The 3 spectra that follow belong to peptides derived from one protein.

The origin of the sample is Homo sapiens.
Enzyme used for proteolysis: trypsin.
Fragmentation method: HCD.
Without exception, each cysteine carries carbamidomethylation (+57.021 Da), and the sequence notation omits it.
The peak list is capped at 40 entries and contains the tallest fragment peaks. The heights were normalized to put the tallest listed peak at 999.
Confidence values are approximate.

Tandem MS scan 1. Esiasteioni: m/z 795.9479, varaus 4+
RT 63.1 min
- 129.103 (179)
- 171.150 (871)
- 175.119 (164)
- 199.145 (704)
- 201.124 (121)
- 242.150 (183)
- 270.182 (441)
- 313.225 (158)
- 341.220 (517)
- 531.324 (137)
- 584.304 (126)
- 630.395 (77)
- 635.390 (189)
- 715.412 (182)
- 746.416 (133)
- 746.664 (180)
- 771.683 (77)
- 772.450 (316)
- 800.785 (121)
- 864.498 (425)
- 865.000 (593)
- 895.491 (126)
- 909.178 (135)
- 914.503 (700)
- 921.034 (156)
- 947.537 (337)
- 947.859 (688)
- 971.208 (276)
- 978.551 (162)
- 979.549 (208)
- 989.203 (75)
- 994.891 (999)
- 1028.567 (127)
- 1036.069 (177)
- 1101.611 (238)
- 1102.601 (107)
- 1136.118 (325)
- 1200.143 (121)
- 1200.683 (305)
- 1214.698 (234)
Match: VVAAVGDAVKSIDDIGGALSKLSELHAYILR
Confidence: 0.99
Explained peaks: a2 171.150, y1 175.119, b2 199.145, int(SI) 201.124, int(VAA) 242.150, b3 270.182, a4 313.225, b4 341.220, y5 635.390, y12 2+ 715.412, y29 4+ 746.416, y29 4+ isotope 746.664, y6 772.450, y16 2+ 864.498, y16 2+ isotope 865.000, y25 3+ 895.491, y26 3+ 914.503, y17 2+ 921.034, y27 3+ 947.537, y28 3+ 971.208, y18 2+ 978.551, b11-H2O 979.549, y29 3+ 994.891, y19 2+ 1036.069, y9 1101.611, y21 2+ 1136.118, y10 1214.698

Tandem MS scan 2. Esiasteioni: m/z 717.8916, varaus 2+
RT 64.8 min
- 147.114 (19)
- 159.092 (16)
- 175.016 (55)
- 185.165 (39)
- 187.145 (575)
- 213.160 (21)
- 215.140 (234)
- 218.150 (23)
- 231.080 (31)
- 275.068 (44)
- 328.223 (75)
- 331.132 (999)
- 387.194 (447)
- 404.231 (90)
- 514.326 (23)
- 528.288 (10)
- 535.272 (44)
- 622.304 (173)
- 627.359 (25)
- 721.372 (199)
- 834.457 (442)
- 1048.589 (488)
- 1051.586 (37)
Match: TERTIIVSMWAK
Confidence: 0.99
Explained peaks: y1 147.114, immonium W 159.092, int(IV-CO) 185.165, int(TI-CO) 187.145, int(IV) 213.160, int(TI) 215.140, y2 218.150, int(TII) 328.223, y3 404.231, y4 535.272, y5 622.304, y6 721.372, y7 834.457, y9 1048.589

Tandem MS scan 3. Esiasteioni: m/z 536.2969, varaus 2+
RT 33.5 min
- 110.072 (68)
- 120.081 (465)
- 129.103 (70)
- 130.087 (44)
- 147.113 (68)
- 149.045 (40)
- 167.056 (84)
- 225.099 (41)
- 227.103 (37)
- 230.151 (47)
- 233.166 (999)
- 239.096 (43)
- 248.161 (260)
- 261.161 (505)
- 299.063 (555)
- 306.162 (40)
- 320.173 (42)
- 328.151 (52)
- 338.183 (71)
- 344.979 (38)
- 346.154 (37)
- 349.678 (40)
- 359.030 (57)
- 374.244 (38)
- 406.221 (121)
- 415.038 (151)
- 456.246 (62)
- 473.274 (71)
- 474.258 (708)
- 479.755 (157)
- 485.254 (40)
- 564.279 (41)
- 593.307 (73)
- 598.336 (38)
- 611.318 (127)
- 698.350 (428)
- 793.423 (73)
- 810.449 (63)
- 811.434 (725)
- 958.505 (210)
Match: LFLSHPQ(+0.98)TK
Confidence: 0.99
Explained peaks: immonium H 110.072, immonium F 120.081, y1-H2O 129.103, y1-NH3 130.087, y1 147.113, int(SH) 225.099, int(PQ(+0.98)) 227.103, y2-H2O 230.151, a2 233.166, y2 248.161, b2 261.161, y5 2+ 306.162, int(LSH-H2O) 320.173, int(PQ(+0.98)T) 328.151, int(LSH) 338.183, y6 2+ 349.678, b3 374.244, y7 2+ 406.221, y4-H2O 456.246, y4 474.258, y8 2+ 479.755, int(FLSH) 485.254, y5-H2O 593.307, b5 598.336, y5 611.318, y6 698.350, y7-H2O 793.423, y7 811.434, y8 958.505

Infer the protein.
Hemoglobin subunit zeta (HBZ, P02008).

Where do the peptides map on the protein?
TERTIIVSMWAK (6-17), LFLSHPQTK (33-41), VVAAVGDAVKSIDDIGGALSKLSELHAYILR (63-93).

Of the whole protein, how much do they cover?
Coverage 37% (52/142 residues).